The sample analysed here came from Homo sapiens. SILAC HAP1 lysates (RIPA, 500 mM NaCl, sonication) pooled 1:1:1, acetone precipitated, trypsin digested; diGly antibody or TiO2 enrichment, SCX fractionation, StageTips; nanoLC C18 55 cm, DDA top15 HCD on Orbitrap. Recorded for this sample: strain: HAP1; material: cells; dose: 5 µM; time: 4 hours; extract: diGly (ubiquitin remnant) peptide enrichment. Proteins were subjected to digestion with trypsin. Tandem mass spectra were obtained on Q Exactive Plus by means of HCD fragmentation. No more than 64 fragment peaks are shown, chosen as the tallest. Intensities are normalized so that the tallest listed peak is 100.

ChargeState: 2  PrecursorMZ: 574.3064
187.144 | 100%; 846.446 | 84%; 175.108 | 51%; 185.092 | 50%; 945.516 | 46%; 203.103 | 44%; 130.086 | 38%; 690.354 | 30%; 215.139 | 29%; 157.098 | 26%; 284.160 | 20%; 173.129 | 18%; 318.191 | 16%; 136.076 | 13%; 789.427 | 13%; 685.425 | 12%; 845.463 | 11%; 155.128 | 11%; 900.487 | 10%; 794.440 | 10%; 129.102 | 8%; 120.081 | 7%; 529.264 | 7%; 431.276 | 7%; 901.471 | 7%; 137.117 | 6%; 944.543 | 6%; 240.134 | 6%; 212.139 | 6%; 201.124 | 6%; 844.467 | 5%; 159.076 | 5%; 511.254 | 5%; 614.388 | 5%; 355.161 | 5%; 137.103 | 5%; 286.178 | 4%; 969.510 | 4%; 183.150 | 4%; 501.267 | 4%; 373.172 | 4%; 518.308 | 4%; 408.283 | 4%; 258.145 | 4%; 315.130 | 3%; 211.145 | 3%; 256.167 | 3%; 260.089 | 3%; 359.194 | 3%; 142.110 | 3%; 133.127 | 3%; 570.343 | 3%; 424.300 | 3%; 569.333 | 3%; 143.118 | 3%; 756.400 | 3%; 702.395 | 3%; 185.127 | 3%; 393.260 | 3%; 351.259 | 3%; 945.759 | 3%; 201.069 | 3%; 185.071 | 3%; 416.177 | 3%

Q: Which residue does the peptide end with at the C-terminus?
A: Lysine (K).

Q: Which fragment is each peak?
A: 155.128 (y1 +K(+8.01)), 318.191 (y2 +Y), 431.276 (y3 +L), 518.308 (y4 +S), 690.354 (y6 +DG), 789.427 (y7 +V), 846.446 (y8 +G), 945.516 (y9 +V), 203.103 (b2 +TT), 359.194 (b4 +VG), 137.117 (y1-H2O), 185.092 (b2-H2O), 284.160 (b3-H2O), 175.108 (a2), 129.102 (int. VG-CO), 157.098 (int. VG), 173.129 (int. TV-CO), 201.124 (int. TV), 240.134 (int. TVG-H2O), 256.167 (int. VGV), 258.145 (int. TVG), 260.089 (int. DGS), 373.172 (int. DGSL), 136.076 (imm. Y)

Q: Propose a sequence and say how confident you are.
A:
  TTVGVDGSLYK(+8.01) (99%)